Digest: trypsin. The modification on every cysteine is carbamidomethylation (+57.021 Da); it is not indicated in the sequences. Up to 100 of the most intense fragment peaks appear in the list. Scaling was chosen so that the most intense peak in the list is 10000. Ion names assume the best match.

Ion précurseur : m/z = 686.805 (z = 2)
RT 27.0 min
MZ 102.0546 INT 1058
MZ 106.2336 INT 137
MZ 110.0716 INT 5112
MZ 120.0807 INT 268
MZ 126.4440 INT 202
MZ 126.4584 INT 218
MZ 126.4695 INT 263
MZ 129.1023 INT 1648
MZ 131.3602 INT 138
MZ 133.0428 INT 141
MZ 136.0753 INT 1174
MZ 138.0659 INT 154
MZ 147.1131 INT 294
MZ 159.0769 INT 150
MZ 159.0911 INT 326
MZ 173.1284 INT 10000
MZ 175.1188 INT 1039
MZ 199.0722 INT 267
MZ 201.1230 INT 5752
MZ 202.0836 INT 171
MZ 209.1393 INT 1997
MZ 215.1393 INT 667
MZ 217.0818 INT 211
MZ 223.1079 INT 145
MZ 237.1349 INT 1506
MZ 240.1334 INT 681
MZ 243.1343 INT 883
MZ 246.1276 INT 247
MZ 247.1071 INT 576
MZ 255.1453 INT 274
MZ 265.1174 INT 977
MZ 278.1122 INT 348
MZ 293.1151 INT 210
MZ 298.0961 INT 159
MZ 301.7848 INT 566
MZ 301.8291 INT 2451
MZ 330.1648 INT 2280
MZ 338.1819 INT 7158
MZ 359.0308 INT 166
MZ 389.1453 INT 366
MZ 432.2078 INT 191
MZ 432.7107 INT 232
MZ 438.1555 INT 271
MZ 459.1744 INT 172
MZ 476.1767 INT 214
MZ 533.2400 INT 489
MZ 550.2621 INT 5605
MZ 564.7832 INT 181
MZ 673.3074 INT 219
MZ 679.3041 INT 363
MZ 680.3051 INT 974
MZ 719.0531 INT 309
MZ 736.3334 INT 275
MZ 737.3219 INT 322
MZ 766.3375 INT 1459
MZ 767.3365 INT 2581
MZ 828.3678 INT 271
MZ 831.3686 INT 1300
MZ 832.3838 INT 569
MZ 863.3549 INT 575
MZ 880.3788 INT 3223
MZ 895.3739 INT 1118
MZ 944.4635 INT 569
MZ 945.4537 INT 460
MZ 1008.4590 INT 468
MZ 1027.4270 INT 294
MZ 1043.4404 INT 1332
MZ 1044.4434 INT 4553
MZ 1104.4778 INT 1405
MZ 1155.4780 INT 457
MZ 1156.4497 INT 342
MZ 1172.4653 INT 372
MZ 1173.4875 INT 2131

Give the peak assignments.
- 102.0546: immonium E
- 136.0753: immonium Y
- 173.1284: a2
- 175.1188: y1
- 199.0722: internal-SQ[Deamidated]-H2O
- 201.1230: b2
- 202.0836: internal-NS
- 215.1393: internal-LE-CO
- 217.0818: internal-SQ[Deamidated]
- 243.1343: internal-LE
- 265.1174: internal-EY-CO
- 278.1122: internal-YN
- 293.1151: internal-EY
- 330.1648: b3
- 338.1819: y2
- 533.2400: y4-NH3
- 550.2621: y4
- 679.3041: y5
- 766.3375: y6
- 863.3549: y7-NH3
- 880.3788: y7
- 1043.4404: y8

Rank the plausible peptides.
SLEYNSQ[Deamidated]PDYR
Probability: 99%